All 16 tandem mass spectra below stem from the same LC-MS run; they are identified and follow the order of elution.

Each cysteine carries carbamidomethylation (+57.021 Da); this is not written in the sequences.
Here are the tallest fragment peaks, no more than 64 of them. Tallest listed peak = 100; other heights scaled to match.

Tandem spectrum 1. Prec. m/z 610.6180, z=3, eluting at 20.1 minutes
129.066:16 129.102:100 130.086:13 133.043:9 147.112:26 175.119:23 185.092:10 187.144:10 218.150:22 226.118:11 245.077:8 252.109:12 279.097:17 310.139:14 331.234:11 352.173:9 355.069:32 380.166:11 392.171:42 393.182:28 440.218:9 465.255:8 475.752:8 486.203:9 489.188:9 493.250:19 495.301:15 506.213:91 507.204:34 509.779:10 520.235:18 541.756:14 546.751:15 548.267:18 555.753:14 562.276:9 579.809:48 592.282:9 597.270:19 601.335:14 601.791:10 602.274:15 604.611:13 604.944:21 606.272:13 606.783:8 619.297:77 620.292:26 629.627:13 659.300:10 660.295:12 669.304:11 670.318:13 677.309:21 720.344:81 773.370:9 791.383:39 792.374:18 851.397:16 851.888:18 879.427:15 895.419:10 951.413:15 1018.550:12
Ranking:
- GAGGHLKEECATLNGCR (confident)
Source protein: Macro domain-containing protein (100117741, A0A7M7HFR1)
Fragment ions:
* 129.07 = b(2)
* 133.04 = imm. C(cam)
* 175.12 = y(1)
* 252.11 = int GGH
* 352.17 = a(5)
* 380.17 = b(5)
* 392.17 = y(3)
* 440.22 = b(9)^2
* 465.26 = a(6)
* 489.19 = y(4)-NH3
* 493.25 = b(6)
* 506.21 = y(4)
* 520.24 = b(10)^2
* 546.75 = b(11)-H2O^2
* 555.75 = b(11)^2
* 597.27 = b(12)-H2O^2
* 602.27 = y(5)-NH3
* 604.61 = prec-H2O^3
* 604.94 = prec-NH3^3
* 606.27 = b(12)^2
* 619.30 = y(5)
* 660.30 = y(11)-H2O^2
* 669.30 = y(11)^2
* 720.34 = y(6)
* 773.37 = y(7)-H2O
* 791.38 = y(7)
* 851.40 = y(15)^2
* 879.43 = b(9)
* 951.41 = y(8)

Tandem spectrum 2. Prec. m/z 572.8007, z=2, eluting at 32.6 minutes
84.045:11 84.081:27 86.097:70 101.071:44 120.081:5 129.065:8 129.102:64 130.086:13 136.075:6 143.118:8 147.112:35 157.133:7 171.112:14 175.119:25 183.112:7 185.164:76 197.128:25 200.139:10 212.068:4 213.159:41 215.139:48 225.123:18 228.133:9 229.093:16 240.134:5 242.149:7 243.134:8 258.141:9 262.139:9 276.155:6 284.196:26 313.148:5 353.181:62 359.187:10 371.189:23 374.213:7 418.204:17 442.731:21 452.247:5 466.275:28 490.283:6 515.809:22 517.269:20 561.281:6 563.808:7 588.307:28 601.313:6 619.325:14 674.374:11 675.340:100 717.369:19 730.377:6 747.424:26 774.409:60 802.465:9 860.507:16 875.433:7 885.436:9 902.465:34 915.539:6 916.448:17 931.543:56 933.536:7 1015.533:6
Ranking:
- EIQVSAVQDR (confident)
Source protein: Microtubule-actin cross-linking factor 1 (A0A7M7Q4I4)
Fragment ions:
* 84.05 = imm. E-H2O
* 86.10 = imm. L/I
* 101.07 = imm. Q
* 143.12 = int AV-CO
* 171.11 = int AV
* 175.12 = y(1)
* 200.14 = int QV-CO
* 215.14 = a(2)
* 225.12 = b(2)-H2O
* 228.13 = int QV
* 240.13 = int VSA-H2O
* 242.15 = int IQ
* 243.13 = b(2)
* 258.14 = int VSA
* 353.18 = b(3)-H2O
* 371.19 = b(3)
* 418.20 = y(3)
* 442.73 = y(8)-H2O^2
* 452.25 = b(4)-H2O
* 517.27 = y(4)
* 588.31 = y(5)
* 675.34 = y(6)
* 774.41 = y(7)
* 885.44 = y(8)-NH3
* 902.47 = y(8)
Probably co-isolated: IVAIKETLEK, 2+, precursor 572.35. Ions: y(1) 147.11, b(2) 213.16, y(2) 276.16, b(3) 284.20, y(4) 490.28, y(5) 619.33, y(6) 747.42, y(7) 860.51, y(8) 931.54

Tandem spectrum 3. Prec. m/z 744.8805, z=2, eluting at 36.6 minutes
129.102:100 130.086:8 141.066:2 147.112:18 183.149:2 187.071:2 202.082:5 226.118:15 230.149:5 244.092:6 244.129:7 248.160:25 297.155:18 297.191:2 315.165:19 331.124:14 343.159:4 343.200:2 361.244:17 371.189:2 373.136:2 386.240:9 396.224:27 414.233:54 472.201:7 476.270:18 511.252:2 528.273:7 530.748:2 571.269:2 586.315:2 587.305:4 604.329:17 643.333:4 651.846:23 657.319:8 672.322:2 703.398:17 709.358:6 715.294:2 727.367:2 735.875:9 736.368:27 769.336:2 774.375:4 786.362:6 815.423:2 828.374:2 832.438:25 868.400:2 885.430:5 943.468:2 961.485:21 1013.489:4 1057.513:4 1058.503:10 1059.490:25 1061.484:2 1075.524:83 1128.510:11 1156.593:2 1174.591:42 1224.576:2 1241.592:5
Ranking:
- ADKVNEEVQDLTK (confident)
Source protein: Tropomyosin-1 (100113505, A0A7M7TD49)
Fragment ions:
* 129.10 = y(1)-H2O
* 130.09 = y(1)-NH3
* 147.11 = y(1)
* 187.07 = b(2)
* 230.15 = y(2)-H2O
* 244.09 = int NE
* 244.13 = int DK
* 248.16 = y(2)
* 297.16 = b(3)-H2O
* 315.17 = b(3)
* 343.16 = int VNE
* 343.20 = y(6)-H2O^2
* 361.24 = y(3)
* 373.14 = int NEE
* 386.24 = a(4)
* 396.22 = b(4)-H2O
* 414.23 = b(4)
* 472.20 = int VNEE
* 476.27 = y(4)
* 511.25 = b(5)-NH3
* 528.27 = b(5)
* 586.32 = y(5)-H2O
* 587.31 = y(5)-NH3
* 604.33 = y(5)
* 643.33 = y(11)-NH3^2
* 651.85 = y(11)^2
* 657.32 = b(6)
* 703.40 = y(6)
* 709.36 = y(12)^2
* 735.88 = prec-H2O^2
* 736.37 = prec-NH3^2
* 769.34 = b(7)-NH3
* 786.36 = b(7)
* 832.44 = y(7)
* 868.40 = b(8)-NH3
* 885.43 = b(8)
* 943.47 = y(8)-H2O
* 961.49 = y(8)
* 1013.49 = b(9)
* 1057.51 = y(9)-H2O
* 1058.50 = y(9)-NH3
* 1075.52 = y(9)
* 1128.51 = b(10)
* 1174.59 = y(10)
* 1224.58 = b(11)-NH3
* 1241.59 = b(11)

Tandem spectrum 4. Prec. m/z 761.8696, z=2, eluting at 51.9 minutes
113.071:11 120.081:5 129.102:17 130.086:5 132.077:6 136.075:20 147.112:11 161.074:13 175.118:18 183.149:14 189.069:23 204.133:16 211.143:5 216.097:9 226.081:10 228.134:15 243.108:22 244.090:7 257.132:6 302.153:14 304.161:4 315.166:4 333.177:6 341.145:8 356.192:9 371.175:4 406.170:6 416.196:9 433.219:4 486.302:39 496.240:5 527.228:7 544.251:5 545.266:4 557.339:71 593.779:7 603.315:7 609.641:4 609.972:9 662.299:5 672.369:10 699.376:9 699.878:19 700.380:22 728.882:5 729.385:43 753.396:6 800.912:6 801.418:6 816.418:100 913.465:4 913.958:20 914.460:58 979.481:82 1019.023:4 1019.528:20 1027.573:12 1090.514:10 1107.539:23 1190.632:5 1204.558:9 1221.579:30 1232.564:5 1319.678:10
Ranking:
- GMINQYSGDAPTLR (confident)
Fragment ions:
* 136.08 = imm. Y
* 161.07 = a(2)
* 175.12 = y(1)
* 189.07 = b(2)
* 228.13 = int IN
* 243.11 = int NQ
* 244.09 = int GDA
* 302.15 = b(3)
* 341.15 = int GDAP
* 356.19 = y(7)-H2O^2
* 406.17 = int NQY
* 416.20 = b(4)
* 486.30 = y(4)
* 527.23 = b(5)-NH3
* 544.25 = b(5)
* 545.27 = y(10)-H2O^2
* 557.34 = y(5)
* 672.37 = y(6)
* 729.39 = y(7)
* 816.42 = y(8)
* 979.48 = y(9)
* 1090.51 = y(10)-NH3
* 1107.54 = y(10)
* 1204.56 = y(11)-NH3
* 1221.58 = y(11)

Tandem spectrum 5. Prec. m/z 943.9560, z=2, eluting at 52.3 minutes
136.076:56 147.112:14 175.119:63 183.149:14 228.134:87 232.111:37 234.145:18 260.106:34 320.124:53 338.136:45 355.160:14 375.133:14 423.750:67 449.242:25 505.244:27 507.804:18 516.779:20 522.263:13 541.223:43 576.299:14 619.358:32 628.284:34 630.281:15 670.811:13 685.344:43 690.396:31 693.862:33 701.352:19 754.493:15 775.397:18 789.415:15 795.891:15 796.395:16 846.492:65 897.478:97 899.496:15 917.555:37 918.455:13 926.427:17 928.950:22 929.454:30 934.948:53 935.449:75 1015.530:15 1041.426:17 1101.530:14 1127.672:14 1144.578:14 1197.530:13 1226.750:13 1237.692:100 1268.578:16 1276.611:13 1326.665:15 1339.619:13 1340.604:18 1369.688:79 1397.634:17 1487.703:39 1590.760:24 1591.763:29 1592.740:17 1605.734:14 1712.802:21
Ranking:
- SSYYPQEADRAPLSFR (probable)
Fragment ions:
* 136.08 = imm. Y
* 175.12 = y(1)
* 320.12 = b(3)-H2O
* 338.14 = b(3)
* 355.16 = int PQE
* 516.78 = y(9)^2
* 619.36 = y(5)
* 685.34 = y(12)-NH3^2
* 690.40 = y(6)
* 693.86 = y(12)^2
* 775.40 = y(13)^2
* 846.49 = y(7)
* 934.95 = prec-H2O^2
* 935.45 = prec-NH3^2
* 1015.53 = y(9)-NH3
* 1041.43 = b(9)
* 1144.58 = y(10)-NH3
* 1197.53 = b(10)
* 1268.58 = b(11)
* 1369.69 = y(12)-NH3
* 1712.80 = b(15)
Probably co-isolated: KLKADVVYPIVNTNTEQENVDNISK, 3+, precursor 944.50. Ions: y(1) 147.11, y(2) 234.15, y(5) 576.30, y(7) 789.42, b(8) 917.56, y(8) 918.46, b(11) 1226.75, y(11) 1276.61, y(14) 1605.73

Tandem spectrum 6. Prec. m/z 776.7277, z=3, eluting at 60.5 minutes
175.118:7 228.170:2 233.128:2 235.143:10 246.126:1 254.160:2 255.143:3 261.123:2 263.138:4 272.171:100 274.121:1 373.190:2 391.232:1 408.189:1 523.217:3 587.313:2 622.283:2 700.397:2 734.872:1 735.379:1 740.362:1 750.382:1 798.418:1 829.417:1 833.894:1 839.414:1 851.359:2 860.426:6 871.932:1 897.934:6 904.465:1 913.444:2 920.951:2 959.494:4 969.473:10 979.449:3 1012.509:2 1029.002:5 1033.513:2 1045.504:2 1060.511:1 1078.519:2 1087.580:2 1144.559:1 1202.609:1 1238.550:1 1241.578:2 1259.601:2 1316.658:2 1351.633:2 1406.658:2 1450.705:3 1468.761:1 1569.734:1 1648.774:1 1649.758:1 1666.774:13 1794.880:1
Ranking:
- YVKPYFDVNDKVCLVTDPR (confident)
Source protein: Bleomycin hydrolase (100117484, A0A7M7H9Q7)
Fragment ions:
* 175.12 = y(1)
* 228.17 = int VK
* 233.13 = int PY-CO
* 235.14 = a(2)
* 246.13 = int CL-CO
* 254.16 = y(2)-H2O
* 255.14 = y(2)-NH3
* 261.12 = int PY
* 263.14 = b(2)
* 272.17 = y(2)
* 274.12 = int CL
* 373.19 = int VCL
* 391.23 = b(3)
* 408.19 = int PYF
* 523.22 = int PYFD
* 587.31 = y(5)
* 622.28 = int PYFDV
* 700.40 = y(6)
* 734.87 = b(12)^2
* 735.38 = b(12)^2 isotope
* 798.42 = b(6)
* 839.41 = y(14)^2
* 860.43 = y(7)
* 913.44 = b(7)
* 959.49 = y(8)
* 969.47 = y(16)^2
* 1012.51 = b(8)
* 1029.00 = b(17)^2
* 1033.51 = y(17)^2
* 1087.58 = y(9)
* 1202.61 = y(10)
* 1241.58 = b(10)
* 1316.66 = y(11)

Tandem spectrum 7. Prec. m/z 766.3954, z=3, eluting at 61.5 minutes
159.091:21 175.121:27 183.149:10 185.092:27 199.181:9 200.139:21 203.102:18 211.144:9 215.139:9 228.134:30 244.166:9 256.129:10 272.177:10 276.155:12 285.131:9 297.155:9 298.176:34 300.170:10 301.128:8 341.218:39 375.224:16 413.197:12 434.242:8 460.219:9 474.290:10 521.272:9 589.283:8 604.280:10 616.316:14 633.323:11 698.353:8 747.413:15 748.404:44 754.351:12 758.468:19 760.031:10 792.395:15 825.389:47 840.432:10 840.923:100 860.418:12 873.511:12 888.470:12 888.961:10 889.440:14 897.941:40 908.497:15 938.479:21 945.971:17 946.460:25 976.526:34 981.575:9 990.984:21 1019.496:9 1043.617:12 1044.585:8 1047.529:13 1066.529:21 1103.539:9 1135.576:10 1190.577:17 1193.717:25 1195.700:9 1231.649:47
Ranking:
- FHVSPEGALQPGTPLFATHYK (probable)
Source protein: Large ribosomal subunit protein uL3m (100116302, A0A7M7IQL7)
Fragment ions:
* 285.13 = b(2)
* 413.20 = b(8)^2
* 754.35 = b(7)
* 825.39 = b(8)
* 938.48 = b(9)
* 976.53 = y(8)
* 1066.53 = b(10)
* 1231.65 = y(11)

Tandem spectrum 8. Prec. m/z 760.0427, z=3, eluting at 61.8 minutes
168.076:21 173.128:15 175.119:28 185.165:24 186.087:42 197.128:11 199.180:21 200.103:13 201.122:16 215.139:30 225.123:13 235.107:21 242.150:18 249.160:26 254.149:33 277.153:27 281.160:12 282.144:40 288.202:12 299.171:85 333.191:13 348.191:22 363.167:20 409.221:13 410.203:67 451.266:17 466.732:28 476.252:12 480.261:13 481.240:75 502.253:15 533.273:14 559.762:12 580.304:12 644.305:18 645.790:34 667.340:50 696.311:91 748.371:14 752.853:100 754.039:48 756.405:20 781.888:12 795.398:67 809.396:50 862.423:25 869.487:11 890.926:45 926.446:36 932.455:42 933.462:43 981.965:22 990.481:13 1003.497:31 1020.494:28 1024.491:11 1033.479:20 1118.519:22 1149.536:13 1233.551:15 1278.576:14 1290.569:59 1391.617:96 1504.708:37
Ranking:
- QGIQAYIITGDDAHQSEYIR (confident)
Source protein: Xaa-Pro aminopeptidase ApepP (100115136, A0A7M7G1Z4)
Fragment ions:
* 168.08 = b(2)-H2O
* 175.12 = y(1)
* 186.09 = b(2)
* 197.13 = int IT-H2O
* 200.10 = int QA
* 215.14 = int IT
* 235.11 = int AY
* 242.15 = int IQ
* 249.16 = int YI-CO
* 277.15 = int YI
* 281.16 = b(3)-H2O
* 282.14 = b(3)-NH3
* 288.20 = y(2)
* 299.17 = b(3)
* 348.19 = int AYI
* 363.17 = int QAY
* 409.22 = b(4)-H2O
* 410.20 = b(4)-NH3
* 451.27 = y(3)
* 466.73 = y(7)^2
* 476.25 = int IQAY
* 480.26 = b(5)-H2O
* 481.24 = b(5)-NH3
* 502.25 = y(8)^2
* 559.76 = y(9)^2
* 580.30 = y(4)
* 644.31 = b(6)-NH3
* 645.79 = y(11)^2
* 667.34 = y(5)
* 696.31 = y(12)^2
* 752.85 = y(13)^2
* 754.04 = prec-H2O^3
* 756.41 = b(7)-H2O
* 795.40 = y(6)
* 809.40 = y(14)^2
* 869.49 = b(8)-H2O
* 890.93 = y(15)^2
* 926.45 = y(16)^2
* 932.46 = y(7)
* 933.46 = y(7) isotope
* 981.97 = y(17)-NH3^2
* 990.48 = y(17)^2
* 1003.50 = y(8)
* 1118.52 = y(9)
* 1233.55 = y(10)
* 1290.57 = y(11)
* 1391.62 = y(12)
* 1504.71 = y(13)

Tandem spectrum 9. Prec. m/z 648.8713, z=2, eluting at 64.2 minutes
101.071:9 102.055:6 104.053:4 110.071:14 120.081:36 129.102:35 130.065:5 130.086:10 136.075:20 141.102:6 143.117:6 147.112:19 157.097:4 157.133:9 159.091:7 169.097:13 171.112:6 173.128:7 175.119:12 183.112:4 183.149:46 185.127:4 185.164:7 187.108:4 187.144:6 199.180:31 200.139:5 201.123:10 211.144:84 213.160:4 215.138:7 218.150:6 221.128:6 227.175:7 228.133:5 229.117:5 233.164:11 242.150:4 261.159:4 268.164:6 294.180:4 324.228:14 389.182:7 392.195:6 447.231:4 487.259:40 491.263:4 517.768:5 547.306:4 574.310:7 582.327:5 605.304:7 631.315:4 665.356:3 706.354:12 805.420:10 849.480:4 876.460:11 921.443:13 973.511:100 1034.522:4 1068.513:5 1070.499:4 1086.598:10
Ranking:
- LPIPAVTNVGGMK (confident)
Fragment ions:
* 104.05 = imm. M
* 129.10 = y(1)-H2O
* 130.09 = y(1)-NH3
* 141.10 = int PA-CO
* 143.12 = int AV-CO
* 147.11 = y(1)
* 157.10 = int VG
* 169.10 = int PA
* 171.11 = int AV
* 173.13 = int VT-CO
* 183.11 = int VT-H2O
* 183.15 = a(2)
* 201.12 = int VT
* 211.14 = b(2)
* 268.16 = int PAV
* 324.23 = b(3)
* 392.20 = y(4)
* 487.26 = y(10)^2
* 491.26 = y(5)
* 582.33 = int PAVTNV
* 605.30 = y(6)
* 706.35 = y(7)
* 805.42 = y(8)
* 876.46 = y(9)
* 973.51 = y(10)
* 1086.60 = y(11)

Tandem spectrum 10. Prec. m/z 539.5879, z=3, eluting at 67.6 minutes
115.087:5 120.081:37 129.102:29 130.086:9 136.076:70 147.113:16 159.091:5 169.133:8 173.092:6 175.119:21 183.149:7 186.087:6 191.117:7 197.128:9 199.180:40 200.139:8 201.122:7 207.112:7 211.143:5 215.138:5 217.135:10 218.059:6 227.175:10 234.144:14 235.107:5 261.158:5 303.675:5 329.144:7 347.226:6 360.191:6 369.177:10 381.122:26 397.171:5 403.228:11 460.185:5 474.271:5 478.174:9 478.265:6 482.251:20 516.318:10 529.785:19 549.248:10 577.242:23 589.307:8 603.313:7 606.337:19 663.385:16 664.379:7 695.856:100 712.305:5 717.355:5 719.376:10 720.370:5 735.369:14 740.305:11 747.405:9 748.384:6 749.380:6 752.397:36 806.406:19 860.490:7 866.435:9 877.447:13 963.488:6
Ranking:
- CGYPVYAAEQMISK (confident)
Fragment ions:
* 129.10 = y(1)-H2O
* 130.09 = y(1)-NH3
* 136.08 = imm. Y
* 147.11 = y(1)
* 218.06 = b(2)
* 234.14 = y(2)
* 329.14 = int AEQ
* 347.23 = y(3)
* 360.19 = int YPV
* 381.12 = b(3)
* 460.19 = int AEQM
* 478.17 = b(4)
* 478.27 = y(4)
* 549.25 = a(5)
* 577.24 = b(5)
* 717.36 = y(6)-H2O
* 735.37 = y(6)
* 740.31 = b(6)
* 806.41 = y(7)
* 877.45 = y(8)

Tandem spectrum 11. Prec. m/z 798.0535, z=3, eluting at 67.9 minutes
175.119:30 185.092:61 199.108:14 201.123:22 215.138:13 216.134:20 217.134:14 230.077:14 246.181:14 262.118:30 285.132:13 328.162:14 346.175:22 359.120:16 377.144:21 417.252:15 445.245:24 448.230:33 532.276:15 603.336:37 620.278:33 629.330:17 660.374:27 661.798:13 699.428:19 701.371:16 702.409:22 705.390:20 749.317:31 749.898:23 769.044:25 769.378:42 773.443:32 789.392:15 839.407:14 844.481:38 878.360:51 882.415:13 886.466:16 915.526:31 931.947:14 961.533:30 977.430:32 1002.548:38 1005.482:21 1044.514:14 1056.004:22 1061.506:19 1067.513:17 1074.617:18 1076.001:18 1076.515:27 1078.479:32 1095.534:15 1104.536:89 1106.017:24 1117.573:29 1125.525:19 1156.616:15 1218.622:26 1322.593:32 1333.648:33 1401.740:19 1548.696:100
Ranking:
- SPPTFVSKPEPFTVEEGDWSR (confident)
Fragment ions:
* 175.12 = y(1)
* 185.09 = b(2)
* 328.16 = int PTF-H2O
* 346.18 = int PTF
* 445.25 = int PTFV
* 448.23 = y(3)
* 532.28 = int PTFVS
* 620.28 = y(5)
* 629.33 = b(6)
* 660.37 = int PTFVSK
* 661.80 = y(11)^2
* 749.32 = y(6)
* 769.04 = y(20)^3
* 769.38 = y(20)^3 isotope
* 878.36 = y(7)
* 882.42 = y(15)^2
* 931.95 = y(16)^2
* 977.43 = y(8)
* 1005.48 = y(17)^2
* 1056.00 = y(18)^2
* 1078.48 = y(9)
* 1095.53 = y(19)-H2O^2
* 1104.54 = y(19)^2
* 1322.59 = y(11)
* 1548.70 = y(13)

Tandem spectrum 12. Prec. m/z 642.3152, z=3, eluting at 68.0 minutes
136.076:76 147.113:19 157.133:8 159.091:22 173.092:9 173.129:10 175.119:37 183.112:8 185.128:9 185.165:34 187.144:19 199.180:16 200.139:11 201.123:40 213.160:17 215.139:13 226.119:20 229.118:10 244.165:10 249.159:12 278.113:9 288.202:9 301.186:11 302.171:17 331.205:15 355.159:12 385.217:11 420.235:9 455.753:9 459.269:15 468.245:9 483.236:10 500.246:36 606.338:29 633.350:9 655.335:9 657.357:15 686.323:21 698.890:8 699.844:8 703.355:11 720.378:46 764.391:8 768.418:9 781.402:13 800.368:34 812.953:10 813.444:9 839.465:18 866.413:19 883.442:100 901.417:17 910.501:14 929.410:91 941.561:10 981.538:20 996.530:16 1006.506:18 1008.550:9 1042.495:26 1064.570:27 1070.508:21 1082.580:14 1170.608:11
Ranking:
- RVEDWNEIYNFQGVR (confident)
Fragment ions:
* 136.08 = imm. Y
* 159.09 = imm. W
* 175.12 = y(1)
* 201.12 = int VE-CO
* 229.12 = int VE
* 278.11 = int YN
* 331.21 = y(3)
* 385.22 = b(3)
* 459.27 = y(4)
* 500.25 = b(4)
* 606.34 = y(5)
* 686.32 = b(5)
* 703.36 = y(6)-NH3
* 720.38 = y(6)
* 800.37 = b(6)
* 866.41 = y(7)-NH3
* 883.44 = y(7)
* 901.42 = a(7)
* 929.41 = b(7)
* 996.53 = y(8)
* 1042.50 = b(8)

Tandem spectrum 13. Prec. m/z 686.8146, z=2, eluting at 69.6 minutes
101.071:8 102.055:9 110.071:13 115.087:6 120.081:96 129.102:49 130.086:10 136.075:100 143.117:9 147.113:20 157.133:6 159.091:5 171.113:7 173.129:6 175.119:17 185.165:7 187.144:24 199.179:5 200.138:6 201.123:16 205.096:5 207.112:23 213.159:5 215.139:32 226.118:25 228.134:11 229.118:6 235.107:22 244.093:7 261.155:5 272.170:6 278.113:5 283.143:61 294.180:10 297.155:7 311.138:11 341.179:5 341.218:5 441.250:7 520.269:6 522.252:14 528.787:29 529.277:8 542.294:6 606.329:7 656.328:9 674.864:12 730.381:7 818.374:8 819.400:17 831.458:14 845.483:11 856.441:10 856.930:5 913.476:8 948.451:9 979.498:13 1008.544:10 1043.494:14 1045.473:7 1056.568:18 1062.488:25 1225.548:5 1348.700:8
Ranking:
- FYNEYNTFFK (confident)
Source protein: Heat shock protein 75 kDa, mitochondrial (A0A7M7Q761)
Fragment ions:
* 102.06 = imm. E
* 120.08 = imm. F
* 129.10 = y(1)-H2O
* 130.09 = y(1)-NH3
* 136.08 = imm. Y
* 147.11 = y(1)
* 244.09 = int NE
* 278.11 = int YN
* 283.14 = a(2)
* 294.18 = y(2)
* 311.14 = b(2)
* 441.25 = y(3)
* 542.29 = y(4)
* 819.40 = y(6)
* 948.45 = y(7)
* 1062.49 = y(8)
* 1225.55 = y(9)

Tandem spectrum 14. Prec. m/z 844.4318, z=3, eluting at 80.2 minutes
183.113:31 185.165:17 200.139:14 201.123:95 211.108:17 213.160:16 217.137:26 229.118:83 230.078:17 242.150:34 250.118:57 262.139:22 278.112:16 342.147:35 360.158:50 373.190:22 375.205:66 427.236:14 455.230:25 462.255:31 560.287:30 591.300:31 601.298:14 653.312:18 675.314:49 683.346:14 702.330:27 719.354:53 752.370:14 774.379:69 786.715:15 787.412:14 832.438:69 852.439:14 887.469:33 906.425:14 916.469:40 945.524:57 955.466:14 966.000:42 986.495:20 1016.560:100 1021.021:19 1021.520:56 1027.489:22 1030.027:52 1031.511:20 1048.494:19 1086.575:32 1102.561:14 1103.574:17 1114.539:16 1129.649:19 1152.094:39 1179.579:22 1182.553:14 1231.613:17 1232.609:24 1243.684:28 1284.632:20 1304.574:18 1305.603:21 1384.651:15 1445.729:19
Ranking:
- EVMIQVEEDSKNIALLQESLDK (confident)
Source protein: Paramyosin (100114679, A0A7M7H8N9)
Fragment ions:
* 201.12 = a(2)
* 211.11 = b(2)-H2O
* 229.12 = b(2)
* 242.15 = int IQ
* 262.14 = y(2)
* 342.15 = b(3)-H2O
* 360.16 = b(3)
* 373.19 = int MIQ
* 455.23 = b(4)-H2O
* 462.26 = y(4)
* 591.30 = y(5)
* 601.30 = b(5)
* 683.35 = b(6)-NH3
* 702.33 = y(6)-NH3
* 719.35 = y(6)
* 787.41 = y(14)^2
* 832.44 = y(7)
* 916.47 = y(16)^2
* 945.52 = y(8)
* 966.00 = y(17)^2
* 1016.56 = y(9)
* 1021.02 = y(18)-H2O^2
* 1021.52 = y(18)-NH3^2
* 1030.03 = y(18)^2
* 1086.58 = y(19)^2
* 1129.65 = y(10)
* 1152.09 = y(20)^2
* 1243.68 = y(11)
* 1384.65 = b(12)-H2O

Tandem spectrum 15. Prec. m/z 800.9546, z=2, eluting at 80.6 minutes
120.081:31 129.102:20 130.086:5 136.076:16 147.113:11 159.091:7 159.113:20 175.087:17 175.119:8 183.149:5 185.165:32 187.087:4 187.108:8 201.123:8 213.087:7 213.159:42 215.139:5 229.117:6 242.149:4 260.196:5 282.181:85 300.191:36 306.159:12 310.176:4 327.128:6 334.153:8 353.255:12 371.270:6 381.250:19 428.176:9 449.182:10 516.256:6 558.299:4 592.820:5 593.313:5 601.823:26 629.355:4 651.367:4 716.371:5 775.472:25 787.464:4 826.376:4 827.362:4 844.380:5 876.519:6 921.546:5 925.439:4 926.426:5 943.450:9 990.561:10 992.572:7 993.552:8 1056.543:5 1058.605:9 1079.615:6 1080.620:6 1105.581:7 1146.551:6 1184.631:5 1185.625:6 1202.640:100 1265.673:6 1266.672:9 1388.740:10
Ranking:
- VLSVPDNTPFTAVLK (confident)
Source protein: Ubiquitin-fold modifier 1 (100117577, A0A7M7GDB5)
Fragment ions:
* 120.08 = imm. F
* 129.10 = y(1)-H2O
* 130.09 = y(1)-NH3
* 147.11 = y(1)
* 159.11 = int SV-CO
* 185.17 = a(2)
* 187.11 = int SV
* 201.12 = int LS
* 213.09 = int PD
* 213.16 = b(2)
* 260.20 = y(2)
* 282.18 = b(3)-H2O
* 300.19 = b(3)
* 327.13 = int PDN
* 381.25 = b(4)-H2O
* 428.18 = int PDNT
* 592.82 = y(11)-H2O^2
* 593.31 = y(11)-NH3^2
* 601.82 = y(11)^2
* 775.47 = y(7)
* 876.52 = y(8)
* 990.56 = y(9)
* 1105.58 = y(10)
* 1184.63 = y(11)-H2O
* 1185.63 = y(11)-H2O isotope
* 1202.64 = y(11)
* 1388.74 = y(13)

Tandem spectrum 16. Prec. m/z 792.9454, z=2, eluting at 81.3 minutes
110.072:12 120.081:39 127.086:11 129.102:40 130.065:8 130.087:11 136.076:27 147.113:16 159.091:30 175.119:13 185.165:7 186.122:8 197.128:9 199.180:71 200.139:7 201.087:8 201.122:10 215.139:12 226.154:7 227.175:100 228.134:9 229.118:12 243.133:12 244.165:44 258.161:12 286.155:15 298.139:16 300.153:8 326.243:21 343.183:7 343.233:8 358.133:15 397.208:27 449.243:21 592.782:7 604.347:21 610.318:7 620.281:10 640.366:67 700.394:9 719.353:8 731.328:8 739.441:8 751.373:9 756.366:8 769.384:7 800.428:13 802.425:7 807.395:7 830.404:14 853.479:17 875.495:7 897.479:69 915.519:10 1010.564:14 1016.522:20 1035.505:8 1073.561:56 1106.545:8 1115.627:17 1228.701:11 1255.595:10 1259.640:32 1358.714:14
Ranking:
- IIVWGYNVPAEVPK (confident)
Source protein: Uncharacterized protein (100118159, A0A7M7G394)
Fragment ions:
* 129.10 = y(1)-H2O
* 130.09 = y(1)-NH3
* 136.08 = imm. Y
* 147.11 = y(1)
* 159.09 = imm. W
* 197.13 = int VP
* 199.18 = a(2)
* 201.09 = int AE
* 201.12 = int EV-CO
* 226.15 = y(2)-H2O
* 227.18 = b(2)
* 229.12 = int EV
* 244.17 = y(2)
* 258.16 = int VW-CO
* 286.16 = int VW
* 298.14 = int PAE
* 300.15 = int AEV
* 326.24 = b(3)
* 343.23 = y(3)
* 397.21 = int VPAE
* 640.37 = y(6)
* 739.44 = y(7)
* 853.48 = y(8)
* 1073.56 = y(10)
* 1259.64 = y(11)
* 1358.71 = y(12)

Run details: The sample was taken from Nasonia vitripennis. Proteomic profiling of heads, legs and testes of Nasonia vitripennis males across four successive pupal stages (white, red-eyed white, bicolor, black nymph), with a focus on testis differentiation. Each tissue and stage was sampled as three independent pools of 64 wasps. Digestion protease: trypsin. The data come from Q Exactive HF.